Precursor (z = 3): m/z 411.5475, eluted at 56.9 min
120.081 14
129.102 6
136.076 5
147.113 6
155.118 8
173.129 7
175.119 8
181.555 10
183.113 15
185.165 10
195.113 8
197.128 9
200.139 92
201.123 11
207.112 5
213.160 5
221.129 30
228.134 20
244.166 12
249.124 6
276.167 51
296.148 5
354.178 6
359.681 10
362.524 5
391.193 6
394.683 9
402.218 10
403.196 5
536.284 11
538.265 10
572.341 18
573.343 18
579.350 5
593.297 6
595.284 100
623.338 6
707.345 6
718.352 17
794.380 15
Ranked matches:
  FPDLAAEKEGR 0.55
Peak annotations:
120.081 14 Imm-F
129.102 6 ?
136.076 5 ?
147.113 6 ?
155.118 8 ?
173.129 7 ?
175.119 8 y1+
181.555 10 ?
183.113 15 ?
185.165 10 ?
195.113 8 ?
197.128 9 ?
200.139 92 ?
201.123 11 ?
207.112 5 ?
213.160 5 ?
221.129 30 ?
228.134 20 ?
244.166 12 ?
249.124 6 ?
276.167 51 ?
296.148 5 ?
354.178 6 ?
359.681 10 ?
362.524 5 y10+++
391.193 6 ?
394.683 9 ?
402.218 10 ?
403.196 5 ?
536.284 11 ?
538.265 10 ?
572.341 18 ?
573.343 18 ?
579.350 5 ?
593.297 6 ?
595.284 100 ?
623.338 6 ?
707.345 6 ?
718.352 17 ?
794.380 15 ?

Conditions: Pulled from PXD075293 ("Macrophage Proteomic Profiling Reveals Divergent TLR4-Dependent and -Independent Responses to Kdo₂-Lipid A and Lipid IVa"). Species of origin: Mus musculus. Conditions of this sample: strain: immortalized bone-marrow-derived macrophages (iBMDM); material: cells; genotype: wild type; treatment: Pam3CSK4 priming then transfected Kdo2-lipid A (double stimulation); time: 6 h priming then 24 h transfection. The proteins were cleaved with trypsin. Peptides were fragmented with HCD and the spectra were recorded on LTQ Orbitrap Elite.